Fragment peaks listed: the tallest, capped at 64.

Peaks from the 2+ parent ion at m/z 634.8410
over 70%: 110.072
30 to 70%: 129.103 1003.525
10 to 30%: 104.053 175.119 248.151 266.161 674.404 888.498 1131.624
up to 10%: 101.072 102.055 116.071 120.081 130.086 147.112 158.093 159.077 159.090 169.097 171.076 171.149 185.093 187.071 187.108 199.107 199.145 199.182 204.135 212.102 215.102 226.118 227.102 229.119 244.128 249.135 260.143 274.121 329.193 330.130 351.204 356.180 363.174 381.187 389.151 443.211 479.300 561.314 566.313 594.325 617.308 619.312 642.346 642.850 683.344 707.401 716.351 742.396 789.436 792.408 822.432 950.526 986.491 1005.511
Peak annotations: y1 +R = 175.119; y4 +C[Carbamidomethyl]II = 561.314; y5 +L = 674.404; y6 +D = 789.436; y7 +V = 888.498; y8 +D = 1003.525; y9 +K = 1131.624; y9^2+ = 566.313; b2 +HK = 266.161; b3 +D = 381.187; y1-NH3 = 158.093; y5-NH3^2+ = 329.193; y8-NH3 = 986.491; b2-H2O = 248.151; b2-NH3 = 249.135; b3-H2O = 363.174; int(DV-CO) = 187.108; int(DV) = 215.102; int(DL) = 229.119; int(KD) = 244.128; int(LC[Carbamidomethyl]) = 274.121; int(DVD) = 330.130; int(DLC[Carbamidomethyl]) = 389.151; int(DVDL) = 443.211; Imm-H = 110.072
Best hit: HKDVDLC[Carbamidomethyl]IIR
Certainty: near certain
Close rivals: none in contention
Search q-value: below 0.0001
From protein: Isocitrate dehydrogenase [NAD] subunit 1, mitochondrial (tca-6, Q7SFV4)
Position in protein: 156-165
Protein's organism: Neurospora crassa
Residues whose order the peaks leave open: C7-I9

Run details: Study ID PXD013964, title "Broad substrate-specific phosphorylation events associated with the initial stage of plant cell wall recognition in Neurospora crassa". Species of origin: Neurospora crassa. Experimental condition: strain: FGSC 2489; genotype: wild type; medium: Vogel's salts, pre-grown on 2% sucrose; treatment: D-galacturonic acid + L-rhamnose; dose: 1 mM each; time: 2 minute. Proteins were subjected to digestion with trypsin. Source instrument: Q Exactive.